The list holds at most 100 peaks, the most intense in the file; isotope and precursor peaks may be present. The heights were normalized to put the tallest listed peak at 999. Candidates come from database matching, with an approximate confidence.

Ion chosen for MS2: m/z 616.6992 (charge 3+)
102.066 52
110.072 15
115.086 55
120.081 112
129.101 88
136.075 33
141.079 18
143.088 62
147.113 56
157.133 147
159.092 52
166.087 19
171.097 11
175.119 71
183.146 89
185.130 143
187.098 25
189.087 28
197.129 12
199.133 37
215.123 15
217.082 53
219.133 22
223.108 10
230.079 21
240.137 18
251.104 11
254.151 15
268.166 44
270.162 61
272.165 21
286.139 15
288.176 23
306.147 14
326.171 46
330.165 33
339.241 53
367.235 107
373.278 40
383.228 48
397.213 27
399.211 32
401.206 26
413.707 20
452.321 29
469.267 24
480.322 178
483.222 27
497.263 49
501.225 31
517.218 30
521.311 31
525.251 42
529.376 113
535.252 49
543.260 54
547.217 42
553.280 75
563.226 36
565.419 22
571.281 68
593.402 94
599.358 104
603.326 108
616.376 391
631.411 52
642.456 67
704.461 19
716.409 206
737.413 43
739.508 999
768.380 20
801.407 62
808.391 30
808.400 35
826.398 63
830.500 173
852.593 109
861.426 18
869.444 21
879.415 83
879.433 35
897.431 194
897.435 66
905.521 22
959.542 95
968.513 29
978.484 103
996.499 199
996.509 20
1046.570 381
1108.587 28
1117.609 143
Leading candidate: EKNEPLDAVIPIGVLIK
Conf.: 99%
Modified residues: none
Backbone bonds with an ion: 9 of 16
Measured neutral mass: 1847.076 Da
Peak identities: [(147.113, "y1"), (373.278, "y3"), (529.376, "y5"), (642.456, "y6"), (739.508, "y7"), (852.593, "y8"), (501.225, "b4"), (826.398, "b7"), (413.707, "b7++"), (897.431, "b8"), (996.499, "b9"), (129.101, "y1-H2O"), (240.137, "b2-H2O"), (483.222, "b4-H2O"), (808.391, "b7-H2O"), (879.415, "b8-H2O"), (978.484, "b9-H2O"), (268.166, "PIG internal"), (286.139, "DAV internal"), (326.171, "PLD internal"), (367.235, "PIGV internal"), (593.402, "PIGVLI internal")]

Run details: Digestion: trypsin.